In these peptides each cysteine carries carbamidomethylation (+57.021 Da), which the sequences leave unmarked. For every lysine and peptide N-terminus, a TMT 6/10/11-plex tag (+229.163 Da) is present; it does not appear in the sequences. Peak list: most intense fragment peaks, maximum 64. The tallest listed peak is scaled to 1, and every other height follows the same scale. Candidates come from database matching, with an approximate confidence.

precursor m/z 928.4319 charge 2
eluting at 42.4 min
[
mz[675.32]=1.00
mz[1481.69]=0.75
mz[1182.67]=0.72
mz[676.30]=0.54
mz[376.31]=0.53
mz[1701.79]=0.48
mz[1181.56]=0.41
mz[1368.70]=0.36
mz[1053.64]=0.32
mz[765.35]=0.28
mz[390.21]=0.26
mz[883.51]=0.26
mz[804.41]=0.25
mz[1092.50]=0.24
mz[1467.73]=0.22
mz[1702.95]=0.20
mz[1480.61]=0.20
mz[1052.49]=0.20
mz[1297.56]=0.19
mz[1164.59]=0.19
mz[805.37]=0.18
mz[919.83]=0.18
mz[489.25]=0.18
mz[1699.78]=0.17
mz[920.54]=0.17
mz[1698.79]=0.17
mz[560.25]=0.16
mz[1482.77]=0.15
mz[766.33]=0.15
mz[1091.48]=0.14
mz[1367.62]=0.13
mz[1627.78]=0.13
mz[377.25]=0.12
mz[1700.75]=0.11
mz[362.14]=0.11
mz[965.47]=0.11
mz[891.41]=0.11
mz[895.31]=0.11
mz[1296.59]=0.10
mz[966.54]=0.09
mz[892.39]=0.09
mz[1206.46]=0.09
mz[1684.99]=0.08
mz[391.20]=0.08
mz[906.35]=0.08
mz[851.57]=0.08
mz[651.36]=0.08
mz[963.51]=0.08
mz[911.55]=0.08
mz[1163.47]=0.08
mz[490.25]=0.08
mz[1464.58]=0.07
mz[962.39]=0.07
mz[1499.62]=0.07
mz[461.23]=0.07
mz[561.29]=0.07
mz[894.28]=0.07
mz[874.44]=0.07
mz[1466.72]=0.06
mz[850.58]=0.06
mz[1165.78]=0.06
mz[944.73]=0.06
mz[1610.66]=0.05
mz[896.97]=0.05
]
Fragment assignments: [(362.14, "a_1+"), (376.31, "y_1+"), (377.25, "y_1+ isotope"), (390.21, "b_1+"), (391.20, "b_1+ isotope"), (461.23, "a_2+"), (489.25, "b_2+"), (490.25, "b_2+ isotope"), (560.25, "b_3+"), (561.29, "b_3+ isotope"), (651.36, "y_3+"), (675.32, "b_4+"), (676.30, "b_4+ isotope"), (765.35, "y_4+"), (766.33, "y_4+ isotope"), (804.41, "b_5+"), (874.44, "b_6-NH3+"), (891.41, "b_6+"), (962.39, "b_7+"), (965.47, "y_6+"), (1052.49, "y_7+"), (1091.48, "b_8+"), (1163.47, "y_8-H2O+"), (1164.59, "y_8-NH3+"), (1165.78, "y_8-NH3+ isotope"), (1181.56, "y_8+"), (1296.59, "y_9+"), (1367.62, "y_10+"), (1466.72, "y_11+"), (1480.61, "b_11+")]
Best hit: CVADESAENCDK
Confidence: secure, 99%
Runners-up: nothing close
Calculated mass: 1854.8494 Da
Error: -0.1 ppm
Intensity explained: 48%
Backbone bonds with an ion: 10 of 11
Protein match: Albumin (ALB, P02768)
Residues: 77-88
Protein's organism: Homo sapiens
Cleavage: one end was not made by the enzyme
Order not fixed by the main ion series: C10-D11

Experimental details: Species of origin: Homo sapiens. Sample details: material: bronchoalveolar lavage fluid supernatant; mixed groups: active TB pretreatment and end of treatment in one TMT set; extract: albumin and IgG depleted, C18 StageTip fractionated peptides; fraction: fraction 2. Proteolytic enzyme: trypsin. Measured on Orbitrap Fusion Lumos (CID). Expect fragment mass errors of up to 0.5 m/z.